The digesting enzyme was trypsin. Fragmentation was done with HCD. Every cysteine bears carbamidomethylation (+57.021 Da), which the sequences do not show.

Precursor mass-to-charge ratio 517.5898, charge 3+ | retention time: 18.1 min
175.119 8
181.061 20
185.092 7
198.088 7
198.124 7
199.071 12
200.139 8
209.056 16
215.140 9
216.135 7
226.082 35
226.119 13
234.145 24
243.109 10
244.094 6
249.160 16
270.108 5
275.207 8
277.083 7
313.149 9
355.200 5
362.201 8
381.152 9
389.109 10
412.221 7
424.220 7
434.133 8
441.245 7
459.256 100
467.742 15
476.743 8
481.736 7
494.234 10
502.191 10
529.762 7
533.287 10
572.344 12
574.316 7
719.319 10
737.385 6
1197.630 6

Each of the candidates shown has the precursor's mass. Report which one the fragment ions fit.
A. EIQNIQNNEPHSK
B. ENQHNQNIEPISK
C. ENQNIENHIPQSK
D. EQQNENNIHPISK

Answer: C
Looking at matched b and y ions, we get 1 for A, 2 for B, 9 for C and 1 for D.

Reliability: 99%
Peak identities: {"198.124": "internal PQ-CO", "216.135": "y2-H2O", "226.082": "b2-H2O", "226.119": "internal PQ", "234.145": "y2", "243.109": "internal NQ", "244.094": "b2", "313.149": "internal PQS", "355.200": "y6 2+", "362.201": "y3", "381.152": "internal ENH", "412.221": "y7 2+", "441.245": "y4-H2O", "459.256": "y4", "467.742": "y8-H2O 2+", "476.743": "y8 2+", "494.234": "internal IENH", "533.287": "y9 2+", "572.344": "y5"}